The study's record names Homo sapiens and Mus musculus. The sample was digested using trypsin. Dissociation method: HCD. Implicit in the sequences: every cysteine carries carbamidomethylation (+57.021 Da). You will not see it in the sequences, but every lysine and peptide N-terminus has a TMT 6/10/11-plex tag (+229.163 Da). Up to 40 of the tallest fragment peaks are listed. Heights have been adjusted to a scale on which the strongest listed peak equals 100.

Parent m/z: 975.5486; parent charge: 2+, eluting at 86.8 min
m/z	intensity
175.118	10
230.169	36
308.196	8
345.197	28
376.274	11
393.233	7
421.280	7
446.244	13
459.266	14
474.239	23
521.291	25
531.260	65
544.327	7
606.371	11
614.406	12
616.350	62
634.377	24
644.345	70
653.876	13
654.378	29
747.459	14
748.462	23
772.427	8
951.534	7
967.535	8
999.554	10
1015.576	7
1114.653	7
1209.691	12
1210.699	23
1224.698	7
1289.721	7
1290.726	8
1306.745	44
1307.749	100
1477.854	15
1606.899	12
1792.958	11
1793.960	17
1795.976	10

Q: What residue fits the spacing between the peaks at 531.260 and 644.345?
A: The gap equals 113.085 and corresponds to leucine or isoleucine (L/I), which has a residue mass of 113.084.

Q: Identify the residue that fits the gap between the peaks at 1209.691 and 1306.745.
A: A difference of 97.054 is observed; it matches proline (P), residue mass 97.053.

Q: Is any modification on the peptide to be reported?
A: No, none to report.

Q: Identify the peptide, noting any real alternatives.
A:
#1 DEGLPPILNALEVQGR [0.99]

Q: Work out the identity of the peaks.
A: 175.118 is y1; 230.169 is intact tag; 308.196 is internal LPP; 345.197 is b1; 421.280 is internal LPPI; 446.244 is a2; 459.266 is y4; 474.239 is b2; 531.260 is b3; 616.350 is a4; 644.345 is b4; 653.876 is y12^2; 772.427 is y7; 951.534 is b7; 999.554 is y9; 1209.691 is y11; 1289.721 is y12-NH3; 1290.726 is y12-NH3 isotope; 1306.745 is y12

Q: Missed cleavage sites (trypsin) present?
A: None present.

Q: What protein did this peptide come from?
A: ATP synthase F(1) complex subunit beta, mitochondrial (ATP5F1B, P06576, Homo sapiens), residues 76 to 91; the same sequence is also encoded elsewhere (other genes: 1).